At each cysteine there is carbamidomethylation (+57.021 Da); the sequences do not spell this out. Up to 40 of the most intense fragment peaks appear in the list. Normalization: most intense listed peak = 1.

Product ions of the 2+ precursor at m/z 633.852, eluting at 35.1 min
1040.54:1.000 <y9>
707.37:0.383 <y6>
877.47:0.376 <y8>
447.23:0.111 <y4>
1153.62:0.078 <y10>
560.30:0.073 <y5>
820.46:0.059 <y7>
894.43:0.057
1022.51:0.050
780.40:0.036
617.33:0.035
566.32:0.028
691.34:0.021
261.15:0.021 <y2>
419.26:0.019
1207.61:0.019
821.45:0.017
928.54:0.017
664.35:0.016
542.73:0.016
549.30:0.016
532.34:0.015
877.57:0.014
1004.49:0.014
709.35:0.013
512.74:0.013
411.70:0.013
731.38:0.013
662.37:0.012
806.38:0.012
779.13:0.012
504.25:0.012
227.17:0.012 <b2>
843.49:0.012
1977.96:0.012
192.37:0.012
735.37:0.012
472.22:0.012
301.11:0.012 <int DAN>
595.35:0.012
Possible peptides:
  IIYGIFLDANK 99%
Modified residues: none | Monoisotopic mass: 1265.7020 Da | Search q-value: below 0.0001 | Protein: Probable beta-glucosidase btgE (PDIGIT_LOCUS2107, A0A9W4U4W0) | Protein's organism: Periconia digitata

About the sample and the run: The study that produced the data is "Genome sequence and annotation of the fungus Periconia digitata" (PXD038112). The origin of the sample is Periconia digitata. Proteolysis: trypsin. Spectra from timsTOF Pro.